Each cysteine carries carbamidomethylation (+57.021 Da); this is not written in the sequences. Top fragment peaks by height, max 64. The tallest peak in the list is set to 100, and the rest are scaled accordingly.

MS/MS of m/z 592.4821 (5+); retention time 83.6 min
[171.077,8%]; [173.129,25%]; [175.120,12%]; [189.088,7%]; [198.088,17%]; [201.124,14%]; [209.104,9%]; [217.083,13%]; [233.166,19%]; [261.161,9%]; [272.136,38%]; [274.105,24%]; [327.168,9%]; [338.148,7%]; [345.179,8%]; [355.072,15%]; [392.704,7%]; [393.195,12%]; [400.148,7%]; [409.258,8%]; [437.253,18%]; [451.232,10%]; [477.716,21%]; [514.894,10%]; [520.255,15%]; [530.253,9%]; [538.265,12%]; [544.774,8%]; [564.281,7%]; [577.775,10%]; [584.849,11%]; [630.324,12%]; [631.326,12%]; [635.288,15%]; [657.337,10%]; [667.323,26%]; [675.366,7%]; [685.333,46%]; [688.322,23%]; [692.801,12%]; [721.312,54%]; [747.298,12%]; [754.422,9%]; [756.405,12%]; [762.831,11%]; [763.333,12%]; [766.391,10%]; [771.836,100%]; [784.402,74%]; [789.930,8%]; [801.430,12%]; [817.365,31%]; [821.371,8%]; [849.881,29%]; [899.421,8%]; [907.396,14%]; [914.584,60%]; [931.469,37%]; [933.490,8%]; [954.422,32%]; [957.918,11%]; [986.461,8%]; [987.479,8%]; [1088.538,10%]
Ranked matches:
1. HAELSFVFLTDGVTGN(+0.98)DSLHESAHSMR	secure
Modified residues: deamidation on N16; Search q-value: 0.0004; Protein match: Collagen alpha-2(VI) chain (COL6A2, P12110); Position in protein: 939-965; Neutral mass: 2957.374 Da; Order taken from the database: H1-A2, S18-L19, S22-A23, S25-M26
Annotated peaks: y1 (175.120) | y3 (393.195) | y4 (530.253) | y6 (688.322) | y7 (817.365) | y8 (954.422) | y8++ (477.716) | y10++ (577.775) | y11++ (635.288) | y12++ (692.801) | y13++ (721.312) | y14++ (771.836) | y14+++ (514.894) | y15++ (821.371) | y16++ (849.881) | y17++ (907.396) | y18++ (957.918) | b2 (209.104) | b3 (338.148) | b4 (451.232) | b5 (538.265) | b6 (685.333) | b7 (784.402) | b7++ (392.704) | b8 (931.469) | y14-H2O++ (762.831) | b5-H2O (520.255) | b6-H2O (667.323) | b7-H2O (766.391) | a6 (657.337) | a7 (756.405) | internal LS-CO (173.129) | internal TD-CO (189.088) | internal LS (201.124) | internal TD (217.083) | internal FL-CO (233.166) | internal FL (261.161) | internal TDG (274.105) | y14-H2O++ 13C (763.333)

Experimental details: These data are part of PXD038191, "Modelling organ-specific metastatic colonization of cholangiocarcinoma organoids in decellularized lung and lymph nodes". Organism of origin: Homo sapiens. Sample conditions: material: decellularized lung tissue. Digestion of the proteins employed trypsin. Run on Orbitrap Fusion Lumos, fragmented with HCD.